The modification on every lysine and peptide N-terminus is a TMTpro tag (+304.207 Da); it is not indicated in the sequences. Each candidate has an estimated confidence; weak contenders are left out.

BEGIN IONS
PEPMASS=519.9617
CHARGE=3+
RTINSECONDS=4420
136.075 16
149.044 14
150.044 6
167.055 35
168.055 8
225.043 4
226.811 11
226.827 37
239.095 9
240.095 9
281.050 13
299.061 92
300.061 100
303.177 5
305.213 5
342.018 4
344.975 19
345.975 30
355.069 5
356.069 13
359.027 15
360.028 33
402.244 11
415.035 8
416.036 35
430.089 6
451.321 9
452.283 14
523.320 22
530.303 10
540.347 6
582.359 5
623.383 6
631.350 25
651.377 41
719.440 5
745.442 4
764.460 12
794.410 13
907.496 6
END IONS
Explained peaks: 136.075 [immonium Y], 303.177 [y3], 305.213 [cleaved tag], 402.244 [y4], 452.283 [b1], 523.320 [b2], 530.303 [y5], 623.383 [a3], 631.350 [y6], 651.377 [b3], 764.460 [b4], 794.410 [y7], 907.496 [y8]
Peptide: FAQLYTQVAGR
Confidence: 99%
Could also be: n/a
Elemental formula: C65[13C]7H113N17[15N]2O19; Monoisotopic mass: 1556.8636 Da; Matched intensity: 26%; Bonds covered: 8 of 10; Observed mass: 1556.863 Da; Order not shown by the fragments: A9-R11

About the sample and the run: Protein cleavage by trypsin. Analysis was carried out on Orbitrap Fusion Lumos.